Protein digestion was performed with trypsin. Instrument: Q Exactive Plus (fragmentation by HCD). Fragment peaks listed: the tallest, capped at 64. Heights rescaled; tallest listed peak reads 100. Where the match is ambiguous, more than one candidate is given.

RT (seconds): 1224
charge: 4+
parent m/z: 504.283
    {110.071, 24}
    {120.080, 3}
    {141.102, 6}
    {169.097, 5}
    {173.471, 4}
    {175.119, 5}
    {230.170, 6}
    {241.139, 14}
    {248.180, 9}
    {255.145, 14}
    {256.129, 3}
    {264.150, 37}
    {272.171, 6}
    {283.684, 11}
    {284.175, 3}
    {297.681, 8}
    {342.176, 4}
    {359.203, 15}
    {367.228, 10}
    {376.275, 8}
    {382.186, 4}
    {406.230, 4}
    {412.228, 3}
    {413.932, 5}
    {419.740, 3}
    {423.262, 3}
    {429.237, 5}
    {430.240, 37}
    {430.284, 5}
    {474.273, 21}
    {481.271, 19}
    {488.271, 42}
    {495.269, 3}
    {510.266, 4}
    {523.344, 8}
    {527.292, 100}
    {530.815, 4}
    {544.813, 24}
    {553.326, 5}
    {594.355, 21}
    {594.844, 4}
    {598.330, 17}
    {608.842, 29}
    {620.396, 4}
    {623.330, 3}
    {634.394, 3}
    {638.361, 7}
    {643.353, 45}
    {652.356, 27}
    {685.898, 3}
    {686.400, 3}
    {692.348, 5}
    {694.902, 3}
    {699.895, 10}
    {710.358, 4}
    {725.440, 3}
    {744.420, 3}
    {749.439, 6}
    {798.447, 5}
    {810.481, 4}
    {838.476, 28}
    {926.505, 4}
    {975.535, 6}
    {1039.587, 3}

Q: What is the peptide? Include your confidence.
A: [+229.1629]-HNLPFHLQSLAPASPR [99%]

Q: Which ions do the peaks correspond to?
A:
110.07  imm(H)
120.08  imm(F)
141.10  int AP-CO
169.10  int AP
175.12  y1
230.17  tag ion
241.14  b2++
255.15  y2-NH3
256.13  int PAS
264.15  y5++
272.17  y2
297.68  b3++
342.18  y3-NH3
359.20  y3
367.23  b1
382.19  int PFH
406.23  b8+++
412.23  y4-H2O
419.74  b5++
430.24  y4
481.27  b2
488.27  b6++
495.27  int LPFH
510.27  y5-NH3
527.29  y5
544.81  b7++
594.36  b3
598.33  y6
608.84  b8++
623.33  int PFHLQ
643.35  b9-H2O++
652.36  b9++
699.90  b10-H2O++
710.36  int PFHLQS
744.42  b11++
798.45  y8
810.48  a5
838.48  b5
926.51  y9
975.54  b6
1039.59  y10

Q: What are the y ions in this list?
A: y1, y2, y3, y4, y5, y6, y8, y9 and y10.

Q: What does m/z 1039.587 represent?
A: At m/z 1039.587: y10, corresponding to the last 10 residues (LQSLAPASPR), charge 1+.

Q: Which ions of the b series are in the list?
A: b1, b2, b3, b5, b6, b7, b8, b9 and b11.